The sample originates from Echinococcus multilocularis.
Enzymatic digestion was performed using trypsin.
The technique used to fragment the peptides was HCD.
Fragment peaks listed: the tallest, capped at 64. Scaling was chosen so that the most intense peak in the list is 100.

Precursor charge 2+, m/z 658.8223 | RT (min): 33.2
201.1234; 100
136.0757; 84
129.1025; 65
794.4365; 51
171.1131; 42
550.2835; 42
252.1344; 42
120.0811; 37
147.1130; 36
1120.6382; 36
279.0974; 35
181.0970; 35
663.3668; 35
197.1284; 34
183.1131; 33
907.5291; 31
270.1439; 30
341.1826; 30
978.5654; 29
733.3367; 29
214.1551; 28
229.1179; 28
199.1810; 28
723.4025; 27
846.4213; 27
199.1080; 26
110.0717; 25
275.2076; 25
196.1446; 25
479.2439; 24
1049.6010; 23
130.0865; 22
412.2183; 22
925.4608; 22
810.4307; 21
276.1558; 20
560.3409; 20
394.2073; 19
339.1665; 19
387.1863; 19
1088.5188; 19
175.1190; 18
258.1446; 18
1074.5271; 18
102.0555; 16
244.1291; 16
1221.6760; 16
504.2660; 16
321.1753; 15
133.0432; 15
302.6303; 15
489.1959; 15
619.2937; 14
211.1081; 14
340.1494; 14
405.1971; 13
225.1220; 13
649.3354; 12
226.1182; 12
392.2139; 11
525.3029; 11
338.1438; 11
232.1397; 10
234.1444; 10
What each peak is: 147.1130 y1+; 234.1444 y2+; 321.1753 y3+; 392.2139 y4+; 479.2439 y5+; 550.2835 y6+; 663.3668 y7+; 810.4307 y8+; 925.4608 y9+; 1088.5188 y10+; 229.1179 b2+; 129.1025 y1-H2O+; 130.0865 y1-NH3+; 211.1081 b2-H2O+; 489.1959 b4-H2O+; 102.0555 a1+; 201.1234 a2+; 120.0811 imm(F); 136.0757 imm(Y)
Candidates:
1. EVYDFLASASSK: 0.99
Mods: none
Calculated mass: 1315.6296 Da
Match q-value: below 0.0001
Organism: Echinococcus multilocularis
Order not fixed by the main ion series: E1-V2